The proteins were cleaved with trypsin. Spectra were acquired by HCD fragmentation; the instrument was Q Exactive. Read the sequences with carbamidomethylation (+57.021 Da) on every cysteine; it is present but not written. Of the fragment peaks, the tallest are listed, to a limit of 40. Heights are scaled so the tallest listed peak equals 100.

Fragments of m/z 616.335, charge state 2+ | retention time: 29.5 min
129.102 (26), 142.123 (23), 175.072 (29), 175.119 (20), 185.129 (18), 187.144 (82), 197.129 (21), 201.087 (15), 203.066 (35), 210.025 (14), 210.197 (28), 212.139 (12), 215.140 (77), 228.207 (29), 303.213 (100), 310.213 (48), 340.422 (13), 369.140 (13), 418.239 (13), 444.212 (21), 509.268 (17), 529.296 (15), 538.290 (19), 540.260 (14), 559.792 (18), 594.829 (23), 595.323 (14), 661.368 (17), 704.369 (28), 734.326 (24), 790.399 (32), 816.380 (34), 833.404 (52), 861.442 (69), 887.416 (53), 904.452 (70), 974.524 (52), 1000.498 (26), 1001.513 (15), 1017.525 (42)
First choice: LTIAEER(+0.98)DKR 90%
Mods: citrullination on R7
Calculated monoisotopic mass: 1230.6568 Da
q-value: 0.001
Identified fragments:
  175.119 y1+
  185.129 int(IA)
  187.144 a2+
  197.129 b2-H2O+
  201.087 int(AE)
  215.140 b2+
  303.213 y2+
  310.213 b3-H2O+
  418.239 y3+
  444.212 y7-NH3++
  509.268 y8++
  559.792 y9++
  704.369 y5+
  816.380 y6-NH3+
  833.404 y6+
  887.416 y7-NH3+
  904.452 y7+
  1000.498 y8-NH3+
  1017.525 y8+